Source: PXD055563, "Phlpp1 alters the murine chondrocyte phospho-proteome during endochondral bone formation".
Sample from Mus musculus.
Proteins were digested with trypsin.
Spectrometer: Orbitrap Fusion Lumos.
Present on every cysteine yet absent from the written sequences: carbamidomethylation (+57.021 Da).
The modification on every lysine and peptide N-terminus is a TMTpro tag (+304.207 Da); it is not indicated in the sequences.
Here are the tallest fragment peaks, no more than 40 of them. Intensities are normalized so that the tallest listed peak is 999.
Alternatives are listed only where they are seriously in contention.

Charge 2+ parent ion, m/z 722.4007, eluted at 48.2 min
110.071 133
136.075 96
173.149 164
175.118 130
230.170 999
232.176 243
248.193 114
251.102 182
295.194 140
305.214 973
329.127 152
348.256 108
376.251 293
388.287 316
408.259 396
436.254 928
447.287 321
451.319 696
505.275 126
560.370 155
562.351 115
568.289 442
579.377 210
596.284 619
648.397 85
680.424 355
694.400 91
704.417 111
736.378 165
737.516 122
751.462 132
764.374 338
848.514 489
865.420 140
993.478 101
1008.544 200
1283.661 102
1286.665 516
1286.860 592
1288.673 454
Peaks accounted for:
y1 +K 451.319
y2 +Q 579.377
y3 +T 680.424
y4 +A 751.462
y5 +P 848.514
y6 +C 1008.544
b1 +M 436.254
b2 +C 596.284
b4 +PA 764.374
b5 +T 865.420
b6 +Q 993.478
y2-NH3 562.351
a1 408.259
a2 568.289
a4 736.378
int CPA 329.127
tag ion 305.214
Top hit: MCPATQK [high, 99%]
Formula: C49[13C]14H108N12[15N]4O17S2
Calculated mass: 1442.7871 Da
Bonds covered: 6 of 6
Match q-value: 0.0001
Organism: Mus musculus